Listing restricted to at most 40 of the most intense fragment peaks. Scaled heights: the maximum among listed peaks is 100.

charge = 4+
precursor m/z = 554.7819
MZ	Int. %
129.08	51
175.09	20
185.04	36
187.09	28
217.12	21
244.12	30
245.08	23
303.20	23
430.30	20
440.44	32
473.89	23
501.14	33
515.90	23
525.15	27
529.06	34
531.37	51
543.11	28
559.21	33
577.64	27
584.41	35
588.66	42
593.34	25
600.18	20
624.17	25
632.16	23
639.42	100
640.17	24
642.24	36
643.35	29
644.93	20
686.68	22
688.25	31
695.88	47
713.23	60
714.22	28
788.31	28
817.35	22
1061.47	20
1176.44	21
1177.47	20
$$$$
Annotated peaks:
303.20: y2
559.21: y4
688.25: y5
817.35: y6
473.89: y7++
1061.47: y8
531.37: y8++
1176.44: y9
588.66: y9++
639.42: y10++
695.88: y11++
788.31: y13++
185.04: b2
543.11: b5
642.24: b6
713.23: b7
129.08: y1-H2O
525.15: b5-H2O
624.17: b6-H2O
714.22: b7 isotope
1177.47: y9 isotope
Best candidate: [Acetyl]-AADDKVAILTDDEEEQKRK [0.99]
Intensity explained: 61% | Source protein: Major facilitator superfamily domain-containing protein 6 (Mfsd6, Q8CBH5) | Residues: 2-20 | Observed mass: 2215.098 Da | Order not shown by the fragments: A1-A2, D3-K5, Q16-K17, R18-K19

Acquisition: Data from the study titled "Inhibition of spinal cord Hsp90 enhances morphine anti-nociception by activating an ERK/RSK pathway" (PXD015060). Species: Mus musculus. The sample: material: spinal cord lysate; extract: SDS-PAGE gel slice, in-gel trypsin digest. The instrument in this experiment was Orbitrap Fusion Lumos. Fragment m/z values are accurate only to about 0.5.